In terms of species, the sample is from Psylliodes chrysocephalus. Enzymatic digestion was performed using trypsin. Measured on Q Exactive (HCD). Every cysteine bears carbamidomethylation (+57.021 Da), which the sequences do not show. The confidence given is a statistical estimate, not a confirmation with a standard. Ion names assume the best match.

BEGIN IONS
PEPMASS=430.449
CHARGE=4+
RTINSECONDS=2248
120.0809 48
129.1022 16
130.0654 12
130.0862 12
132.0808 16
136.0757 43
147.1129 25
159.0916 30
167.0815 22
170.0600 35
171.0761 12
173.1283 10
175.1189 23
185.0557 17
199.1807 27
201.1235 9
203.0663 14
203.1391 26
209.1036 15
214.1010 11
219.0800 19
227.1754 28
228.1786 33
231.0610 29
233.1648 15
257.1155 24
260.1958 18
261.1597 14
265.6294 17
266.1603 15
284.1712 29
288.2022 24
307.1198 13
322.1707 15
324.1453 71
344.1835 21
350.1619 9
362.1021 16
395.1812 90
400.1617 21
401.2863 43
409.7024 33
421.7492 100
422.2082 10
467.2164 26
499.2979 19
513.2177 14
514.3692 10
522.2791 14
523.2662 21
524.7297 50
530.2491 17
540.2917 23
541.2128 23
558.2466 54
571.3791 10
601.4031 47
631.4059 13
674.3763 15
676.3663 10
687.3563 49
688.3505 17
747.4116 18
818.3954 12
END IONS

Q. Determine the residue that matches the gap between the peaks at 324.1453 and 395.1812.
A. A gap of 71.0359 fits alanine (A), residue mass 71.0371.

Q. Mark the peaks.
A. 120.0809 (imm. F), 129.1022 (y1-H2O), 130.0862 (y1-NH3), 136.0757 (imm. Y), 147.1129 (y1), 159.0916 (imm. W), 203.0663 (int DD-CO), 209.1036 (int HA), 231.0610 (int DD), 266.1603 (y2-H2O), 284.1712 (y2), 324.1453 (b2), 344.1835 (y5^2), 362.1021 (int DDM), 395.1812 (b3), 409.7024 (y6^2), 467.2164 (y7^2), 522.2791 (y4-H2O), 523.2662 (y4-NH3), 524.7297 (y8^2), 530.2491 (a4), 540.2917 (y4), 558.2466 (b4), 687.3563 (y5), 818.3954 (y6)

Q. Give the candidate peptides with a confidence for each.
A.
  WHAYIDDMFQQHK - 0.99

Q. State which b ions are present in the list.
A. b2, b3 and b4.